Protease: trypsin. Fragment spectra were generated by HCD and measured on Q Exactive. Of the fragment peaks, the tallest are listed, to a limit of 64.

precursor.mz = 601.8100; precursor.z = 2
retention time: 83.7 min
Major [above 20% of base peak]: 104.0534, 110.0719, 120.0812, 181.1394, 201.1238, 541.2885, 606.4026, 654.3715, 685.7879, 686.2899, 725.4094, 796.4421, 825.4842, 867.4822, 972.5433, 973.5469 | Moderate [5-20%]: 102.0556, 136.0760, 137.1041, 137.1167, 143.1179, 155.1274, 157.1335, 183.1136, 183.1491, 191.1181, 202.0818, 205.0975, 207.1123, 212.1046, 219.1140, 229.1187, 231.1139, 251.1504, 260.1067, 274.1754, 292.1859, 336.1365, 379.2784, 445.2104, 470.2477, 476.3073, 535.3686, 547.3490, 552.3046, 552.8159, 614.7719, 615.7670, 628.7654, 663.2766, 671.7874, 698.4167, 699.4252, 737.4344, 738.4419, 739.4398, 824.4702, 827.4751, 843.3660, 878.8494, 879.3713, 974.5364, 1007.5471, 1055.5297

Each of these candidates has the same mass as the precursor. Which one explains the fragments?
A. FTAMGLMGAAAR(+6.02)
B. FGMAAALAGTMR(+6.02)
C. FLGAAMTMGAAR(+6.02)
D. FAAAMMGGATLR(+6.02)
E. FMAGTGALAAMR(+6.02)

Best fit: B
Matched fragment ions of the b and y series: 2 for A, 10 for B, 2 for C, 3 for D and 3 for E.

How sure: secure
Peak identities:
120.0812	immonium F
104.0534	immonium M
725.4094	y7
796.4421	y8
867.4822	y9
541.2885	y5
654.3715	y6
181.1394	y1
470.2477	y4
205.0975	b2
336.1365	b3
1055.5297	y11
260.1067	internal GMA